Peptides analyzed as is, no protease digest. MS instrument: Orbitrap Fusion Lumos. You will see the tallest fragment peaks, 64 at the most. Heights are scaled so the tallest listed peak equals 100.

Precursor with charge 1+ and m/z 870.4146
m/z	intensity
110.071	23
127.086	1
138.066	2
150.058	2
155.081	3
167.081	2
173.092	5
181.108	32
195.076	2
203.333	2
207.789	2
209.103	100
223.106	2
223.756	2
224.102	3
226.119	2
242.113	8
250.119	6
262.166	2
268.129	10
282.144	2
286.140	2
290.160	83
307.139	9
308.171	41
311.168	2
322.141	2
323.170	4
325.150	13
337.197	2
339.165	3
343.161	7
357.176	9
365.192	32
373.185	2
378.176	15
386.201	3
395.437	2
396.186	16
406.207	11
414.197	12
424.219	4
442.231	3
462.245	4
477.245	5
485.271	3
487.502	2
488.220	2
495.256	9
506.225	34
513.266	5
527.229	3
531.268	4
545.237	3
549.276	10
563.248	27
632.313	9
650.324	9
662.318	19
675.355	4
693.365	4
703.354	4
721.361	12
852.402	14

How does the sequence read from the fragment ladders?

Precursor m/z 870.4146 at 1+ works out to 869.407 Da neutral mass.

Take water plus a proton (19.018) as the start and read the y series from the C-terminus:
y1 150.058: +131.040 = M
y3 322.141: +172.083 = a gap, perhaps A + T
y5 506.225: +184.084 = a gap, perhaps P + S
y6 563.248: +57.023 = G
y7 662.318: +99.070 = V
Beyond the last y ion, up to the whole peptide (MH+): 208.10 = a gap, perhaps A + H

Start at 1.007 (a proton) and follow the b series from the N-terminus:
b2 209.103: +208.096 = a gap, perhaps A + H
b3 308.171: +99.068 = V
b4 365.192: +57.021 = G
b5 462.245: +97.053 = P
b6 549.276: +87.031 = S
b7 650.324: +101.048 = T
b8 721.361: +71.037 = A
Interval from the last b ion to the full peptide (MH+ less H2O): 131.04 = M

From these steps alone: [208.096]VGPSTAM.

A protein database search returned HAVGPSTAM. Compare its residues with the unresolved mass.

208.096: HA, 208.096 by calculation
The whole peptide comes to 869.407 Da, against 869.407 measured.

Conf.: near certain, 99%
Assigned peaks:
209.103	b2
308.171	b3
506.225	y5
365.192	b4
181.108	a2
563.248	y6
110.071	imm H
662.318	y7
852.402	precursor-H2O
721.361	b8
549.276	b6
268.129	internal PST-H2O
632.313	b7-H2O
357.176	internal PSTA
650.324	b7
242.113	internal GPS
343.161	internal GPST
173.092	internal TA
693.365	a8
531.268	b6-H2O
462.245	b5
703.354	b8-H2O
224.102	internal GPS-H2O
545.237	y6-H2O
155.081	internal GP
322.141	y3
337.197	a4
488.220	y5-H2O
150.058	y1
286.140	internal PST
127.086	internal GP-CO